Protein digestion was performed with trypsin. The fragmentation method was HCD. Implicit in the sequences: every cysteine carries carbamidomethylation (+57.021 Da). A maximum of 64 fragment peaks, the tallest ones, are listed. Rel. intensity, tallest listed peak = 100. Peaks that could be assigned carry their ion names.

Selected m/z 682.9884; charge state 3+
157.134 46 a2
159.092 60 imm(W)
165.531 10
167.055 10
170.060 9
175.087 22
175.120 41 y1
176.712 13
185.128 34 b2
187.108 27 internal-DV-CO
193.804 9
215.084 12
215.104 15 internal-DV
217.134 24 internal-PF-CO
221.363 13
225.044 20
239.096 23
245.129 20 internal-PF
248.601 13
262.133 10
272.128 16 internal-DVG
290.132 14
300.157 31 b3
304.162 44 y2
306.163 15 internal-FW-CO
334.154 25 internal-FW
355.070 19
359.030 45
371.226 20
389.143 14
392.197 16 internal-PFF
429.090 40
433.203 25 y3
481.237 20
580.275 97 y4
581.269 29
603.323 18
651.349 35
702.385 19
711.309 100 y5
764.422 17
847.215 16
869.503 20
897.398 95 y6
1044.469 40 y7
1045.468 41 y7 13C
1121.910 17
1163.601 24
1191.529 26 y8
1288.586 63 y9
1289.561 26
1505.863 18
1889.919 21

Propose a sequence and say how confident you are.
ALDVGAMTPFFWMFEER
P(correct): 99%

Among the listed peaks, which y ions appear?
y1, y2, y3, y4, y5, y6, y7, y8 and y9.

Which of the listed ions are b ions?
b2 and b3.

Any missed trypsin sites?
No.

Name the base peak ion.
The peak at m/z 711.309 is y5: the last 5 residues (MFEER), charge 1+.